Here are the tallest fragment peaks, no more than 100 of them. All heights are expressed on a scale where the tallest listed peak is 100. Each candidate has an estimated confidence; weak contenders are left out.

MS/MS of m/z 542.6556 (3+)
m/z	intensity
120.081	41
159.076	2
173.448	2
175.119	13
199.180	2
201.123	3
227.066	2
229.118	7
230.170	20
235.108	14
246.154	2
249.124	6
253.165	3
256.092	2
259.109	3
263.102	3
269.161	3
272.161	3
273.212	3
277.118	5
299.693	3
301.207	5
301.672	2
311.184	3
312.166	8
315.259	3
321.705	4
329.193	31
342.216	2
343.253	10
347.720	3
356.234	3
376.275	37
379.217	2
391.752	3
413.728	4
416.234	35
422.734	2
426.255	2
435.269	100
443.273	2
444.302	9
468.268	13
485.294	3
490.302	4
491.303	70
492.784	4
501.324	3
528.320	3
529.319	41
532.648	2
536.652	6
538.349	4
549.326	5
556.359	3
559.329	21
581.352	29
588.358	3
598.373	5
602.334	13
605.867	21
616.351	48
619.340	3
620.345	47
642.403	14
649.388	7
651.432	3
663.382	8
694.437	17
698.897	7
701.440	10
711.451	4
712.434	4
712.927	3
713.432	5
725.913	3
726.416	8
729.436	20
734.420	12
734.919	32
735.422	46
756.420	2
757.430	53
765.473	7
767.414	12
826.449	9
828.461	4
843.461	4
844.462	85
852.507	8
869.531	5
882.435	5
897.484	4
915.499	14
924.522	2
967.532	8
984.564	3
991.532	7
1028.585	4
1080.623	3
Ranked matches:
#1 [TMT6plex]-ADILDSALLRPGR - firm, 99%
Modifications: a TMT 6/10/11-plex tag on the N-terminus | Elemental formula: C68[13C]4H125N20[15N]O21 | Mass error: -0.8 ppm | Cleavages seen: 11 of 12 | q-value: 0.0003 | Measured neutral mass: 1624.945 Da | Order not fixed by the main ion series: P11-G12
Peak assignments: 159.08: SA internal, 175.12: y1+, 201.12: DI-CO internal, 229.12: DI internal, 230.17: tag ion, 272.16: SAL internal, 273.21: a1+, 299.69: y5++, 301.21: b1+, 311.18: y3-H2O+, 312.17: y3-NH3+, 329.19: y3+, 347.72: y6-NH3++, 356.23: y6++, 391.75: y7++, 416.23: b2+, 435.27: y8++, 468.27: y4-NH3+, 485.29: y4+, 492.78: y9++, 501.32: a3+, 529.32: b3+, 536.65: prec-H2O+++, 549.33: y10++, 581.35: y5-NH3+, 598.37: y5+, 605.87: y11++, 642.40: b4+, 649.39: b10++, 663.38: y12++, 694.44: y6-NH3+, 729.44: a5+, 757.43: b5+, 765.47: y7-NH3+, 826.45: b6-H2O+, 844.46: b6+, 852.51: y8-NH3+, 869.53: y8+, 897.48: b7-H2O+, 915.50: b7+, 967.53: y9-NH3+, 984.56: y9+, 1028.59: b8+, 1080.62: y10-NH3+

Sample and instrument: Taxon: Arabidopsis thaliana. Protein digestion was performed with trypsin. Fragmentation by HCD; spectra measured on Q Exactive.